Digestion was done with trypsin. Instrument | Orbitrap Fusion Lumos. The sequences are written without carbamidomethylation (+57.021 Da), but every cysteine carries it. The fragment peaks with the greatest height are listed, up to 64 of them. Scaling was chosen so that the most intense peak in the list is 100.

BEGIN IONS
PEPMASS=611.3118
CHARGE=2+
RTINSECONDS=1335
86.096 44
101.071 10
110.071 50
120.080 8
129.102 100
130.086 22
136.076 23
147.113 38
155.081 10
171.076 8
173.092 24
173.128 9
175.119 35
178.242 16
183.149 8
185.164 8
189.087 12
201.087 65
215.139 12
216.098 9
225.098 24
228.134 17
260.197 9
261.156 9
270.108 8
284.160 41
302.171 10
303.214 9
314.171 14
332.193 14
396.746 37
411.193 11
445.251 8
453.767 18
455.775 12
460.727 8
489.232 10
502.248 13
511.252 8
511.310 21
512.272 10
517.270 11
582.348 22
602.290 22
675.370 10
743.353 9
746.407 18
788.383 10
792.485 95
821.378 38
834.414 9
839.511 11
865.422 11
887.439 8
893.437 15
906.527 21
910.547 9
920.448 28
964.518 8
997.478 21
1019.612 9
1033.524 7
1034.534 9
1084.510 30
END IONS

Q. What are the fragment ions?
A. [(147.113, "y1 +K"), (261.156, "y2 +N"), (332.193, "y3 +A"), (675.370, "y6 +ETI"), (746.407, "y7 +A"), (893.437, "y8 +M(ox)"), (511.252, "y9++ +Q"), (129.102, "y1-H2O"), (130.086, "y1-NH3"), (502.248, "y9-H2O++"), (173.128, "a2"), (86.096, "immonium L/I"), (101.071, "immonium Q")]

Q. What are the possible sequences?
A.
* ISQM(ox)AETIANK - 99%

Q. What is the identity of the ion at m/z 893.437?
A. The ion at m/z 893.437 is y8, corresponding to the last 8 residues (MAETIANK), charge 1+.

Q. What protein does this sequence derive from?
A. AAA family ATPase (CTI18_02505, A0A2G8I9X2), residues 275 to 285 (shared; other genes: 8).